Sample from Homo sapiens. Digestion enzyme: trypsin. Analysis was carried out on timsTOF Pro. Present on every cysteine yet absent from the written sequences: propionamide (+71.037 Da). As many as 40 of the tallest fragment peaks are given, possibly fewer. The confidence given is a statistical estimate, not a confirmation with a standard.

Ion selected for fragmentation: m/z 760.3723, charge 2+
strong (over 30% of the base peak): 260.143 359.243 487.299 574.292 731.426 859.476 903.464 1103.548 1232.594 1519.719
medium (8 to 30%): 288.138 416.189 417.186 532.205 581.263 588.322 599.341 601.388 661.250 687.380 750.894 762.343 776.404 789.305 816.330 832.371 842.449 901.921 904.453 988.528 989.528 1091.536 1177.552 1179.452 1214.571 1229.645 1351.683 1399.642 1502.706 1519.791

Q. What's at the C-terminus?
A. Arginine (R)

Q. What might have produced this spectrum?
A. CLEDEQMLQAIR (confidence 99%)

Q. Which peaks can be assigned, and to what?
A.
* 260.143 = a2
* 288.138 = b2
* 359.243 = y3
* 417.186 = b3
* 487.299 = y4
* 532.205 = b4
* 661.250 = b5
* 731.426 = y6
* 789.305 = b6
* 842.449 = y7-NH3
* 859.476 = y7
* 988.528 = y8
* 1103.548 = y9
* 1214.571 = y10-H2O
* 1232.594 = y10
* 1519.719 = prec

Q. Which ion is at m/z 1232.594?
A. The ion at m/z 1232.594 is y10, corresponding to the last 10 residues (EDEQMLQAIR), charge 1+.